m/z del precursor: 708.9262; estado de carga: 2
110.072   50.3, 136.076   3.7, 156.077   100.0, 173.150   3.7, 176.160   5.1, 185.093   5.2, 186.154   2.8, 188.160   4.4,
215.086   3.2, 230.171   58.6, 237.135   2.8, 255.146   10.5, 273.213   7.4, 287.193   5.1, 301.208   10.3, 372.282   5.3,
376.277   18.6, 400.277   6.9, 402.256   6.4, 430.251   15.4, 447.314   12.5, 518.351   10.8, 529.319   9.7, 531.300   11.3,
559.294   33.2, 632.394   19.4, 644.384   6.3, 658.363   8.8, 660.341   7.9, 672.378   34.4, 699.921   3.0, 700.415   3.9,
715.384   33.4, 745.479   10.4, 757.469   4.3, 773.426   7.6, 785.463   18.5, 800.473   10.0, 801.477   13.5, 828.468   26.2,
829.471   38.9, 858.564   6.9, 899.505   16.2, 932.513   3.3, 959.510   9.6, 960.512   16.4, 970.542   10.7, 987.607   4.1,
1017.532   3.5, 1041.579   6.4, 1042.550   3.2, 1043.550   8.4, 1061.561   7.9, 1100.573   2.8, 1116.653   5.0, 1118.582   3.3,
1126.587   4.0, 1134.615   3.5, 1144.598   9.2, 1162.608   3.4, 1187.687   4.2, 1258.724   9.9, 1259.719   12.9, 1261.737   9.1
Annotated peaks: cleaved tag (230.171) | a1+ (273.213) | b1+ (301.208) | y1+ (376.277) | a2+ (402.256) | b2+ (430.251) | y2+ (447.314) | y3+ (518.351) | a3+ (531.300) | b3+ (559.294) | y4+ (632.394) | a4+ (644.384) | b4+ (672.378) | prec-H2O++ (699.921) | prec-NH3++ (700.415) | y5+ (745.479) | a5+ (757.469) | b5+ (785.463) | y6+ (858.564) | b6+ (899.505) | b7+ (970.542) | y7+ (987.607) | b8+ (1041.579) | y8+ (1116.653)
Peptide candidates:
1. (+229.16)-AEELINAAK(+229.16) - confident, 99%
Formula: C57[13C]8H111N13[15N]2O19; Mass error: -0.8 ppm; Intensity explained: 41%; Protein: Small ribosomal subunit protein uS7 (RPS5, P26783); Residues: 195-203; Termini: one end was not made by the enzyme; Order taken from the database: none

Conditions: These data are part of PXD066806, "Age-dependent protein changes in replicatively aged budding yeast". The sample was taken from Saccharomyces cerevisiae. The protease here was trypsin. Instrument for these spectra: Q Exactive.